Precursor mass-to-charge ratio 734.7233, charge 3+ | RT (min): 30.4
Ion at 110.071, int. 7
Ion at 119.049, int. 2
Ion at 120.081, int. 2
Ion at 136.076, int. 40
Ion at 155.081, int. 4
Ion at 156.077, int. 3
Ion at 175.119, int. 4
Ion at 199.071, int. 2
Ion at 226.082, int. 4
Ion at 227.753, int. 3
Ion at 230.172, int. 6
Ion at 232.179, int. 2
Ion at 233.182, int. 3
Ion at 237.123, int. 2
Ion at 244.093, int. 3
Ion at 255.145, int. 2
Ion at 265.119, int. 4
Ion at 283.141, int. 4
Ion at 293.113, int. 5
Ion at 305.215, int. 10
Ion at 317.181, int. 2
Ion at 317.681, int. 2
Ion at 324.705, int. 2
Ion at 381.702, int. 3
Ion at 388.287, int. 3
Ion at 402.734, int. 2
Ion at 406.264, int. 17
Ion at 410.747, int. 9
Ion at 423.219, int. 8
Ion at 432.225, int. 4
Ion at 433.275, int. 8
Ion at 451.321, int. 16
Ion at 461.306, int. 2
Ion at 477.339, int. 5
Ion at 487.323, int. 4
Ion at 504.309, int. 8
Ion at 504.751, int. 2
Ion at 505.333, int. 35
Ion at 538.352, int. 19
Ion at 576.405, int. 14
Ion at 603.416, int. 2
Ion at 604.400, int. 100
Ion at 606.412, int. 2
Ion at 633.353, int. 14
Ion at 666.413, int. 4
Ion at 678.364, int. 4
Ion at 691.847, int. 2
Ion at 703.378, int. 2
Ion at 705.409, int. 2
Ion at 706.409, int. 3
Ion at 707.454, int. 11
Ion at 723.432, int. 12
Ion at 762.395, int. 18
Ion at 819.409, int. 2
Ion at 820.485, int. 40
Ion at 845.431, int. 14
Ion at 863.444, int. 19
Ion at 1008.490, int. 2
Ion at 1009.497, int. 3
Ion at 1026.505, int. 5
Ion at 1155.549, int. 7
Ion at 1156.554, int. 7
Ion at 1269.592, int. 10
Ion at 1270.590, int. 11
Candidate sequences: {"[+304.2071]-QAEETYENIPGQSK[+304.2071]": "99%"}
Formula: C83[13C]14H154N20[15N]4O33
Calculated monoisotopic mass: 2201.1461 Da
Precursor error: +0.9 ppm
Protein: Importin-5 (IPO5, O00410)
Species: Homo sapiens
Peak annotations: imm. Y at 136.076; PG internal at 155.081; EN-H2O internal at 226.082; TY-CO internal at 237.123; EN internal at 244.093; TY internal at 265.119; PGQ internal at 283.141; YE internal at 293.113; cleaved tag at 305.215; y3-H2O 2+ at 324.705; y5 2+ at 410.747; b1 at 433.275; y1 at 451.321; b2 at 504.309; y2 at 538.352; b3 at 633.353; y3 at 666.413; y4-NH3 at 706.409; y4 at 723.432; b4 at 762.395; y5 at 820.485; b5-H2O at 845.431; b5 at 863.444; b6-H2O at 1008.490; b6-H2O isotope at 1009.497; b6 at 1026.505; b7 at 1155.549; b7 isotope at 1156.554; b8 at 1269.592; b8 isotope at 1270.590

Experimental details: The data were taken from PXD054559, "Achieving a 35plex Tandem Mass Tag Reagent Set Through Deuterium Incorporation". Sample organism: Homo sapiens. Sample conditions: material: cells. Protease: trypsin. MS/MS fragmentation: HCD.